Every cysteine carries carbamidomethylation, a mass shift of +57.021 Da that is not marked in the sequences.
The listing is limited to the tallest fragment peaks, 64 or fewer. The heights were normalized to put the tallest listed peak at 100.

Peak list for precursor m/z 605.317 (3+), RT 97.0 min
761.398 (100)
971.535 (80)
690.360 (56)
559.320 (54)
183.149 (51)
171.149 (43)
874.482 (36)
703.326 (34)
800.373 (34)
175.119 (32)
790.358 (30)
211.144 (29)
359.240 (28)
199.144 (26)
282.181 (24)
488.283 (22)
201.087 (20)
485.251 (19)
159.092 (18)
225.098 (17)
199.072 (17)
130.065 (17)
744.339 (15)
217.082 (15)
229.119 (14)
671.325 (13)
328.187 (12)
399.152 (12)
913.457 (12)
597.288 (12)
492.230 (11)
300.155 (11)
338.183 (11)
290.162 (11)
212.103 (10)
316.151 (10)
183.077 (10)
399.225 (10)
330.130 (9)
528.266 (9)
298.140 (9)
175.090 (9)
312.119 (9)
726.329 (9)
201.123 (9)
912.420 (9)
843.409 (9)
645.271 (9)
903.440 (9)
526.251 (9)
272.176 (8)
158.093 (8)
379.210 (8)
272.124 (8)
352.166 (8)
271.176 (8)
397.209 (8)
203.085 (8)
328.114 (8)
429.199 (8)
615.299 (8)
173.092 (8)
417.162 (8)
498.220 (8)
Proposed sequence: VVEAESEVPLAMAEALR
Estimated confidence: firm
Molecular formula: C78H132N20O27S | Intensity explained: 72% | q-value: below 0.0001 | Protein match: Flotillin-like protein FloA (floA, Q99TS3) | Position in protein: 274-290
Peaks accounted for: 175.119 -> y1, 359.240 -> y3, 488.283 -> y4, 559.320 -> y5, 690.360 -> y6, 761.398 -> y7, 874.482 -> y8, 971.535 -> y9, 199.144 -> b2, 328.187 -> b3, 399.225 -> b4, 528.266 -> b5, 615.299 -> b6, 744.339 -> b7, 843.409 -> b8, 158.093 -> y1-NH3, 271.176 -> y2-NH3, 597.288 -> b6-H2O, 726.329 -> b7-H2O, 171.149 -> a2, 173.092 -> int(EA-CO), 175.090 -> int(AM-CO), 183.077 -> int(EA-H2O), 183.149 -> int(PL-CO), 199.072 -> int(ES-H2O), 201.087 -> int(EA), 201.123 -> int(VE-CO), 203.085 -> int(AM), 211.144 -> int(PL), 217.082 -> int(ES), 229.119 -> int(VE), 272.124 -> int(AEA), 282.181 -> int(PLA), 298.140 -> int(SEV-H2O), 300.155 -> int(VEA), 312.119 -> int(EAE-H2O), 316.151 -> int(SEV), 330.130 -> int(EAE), 417.162 -> int(EAES), 429.199 -> int(VEAE)

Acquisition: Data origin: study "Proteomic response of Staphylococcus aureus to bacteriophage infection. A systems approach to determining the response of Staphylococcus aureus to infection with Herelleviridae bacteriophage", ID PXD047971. Sample from Staphylococcus aureus. The sample: strain: SA191REV (sequence type 239); material: cells; medium: LB. Cleaved with trypsin. Instrument = Q Exactive HF.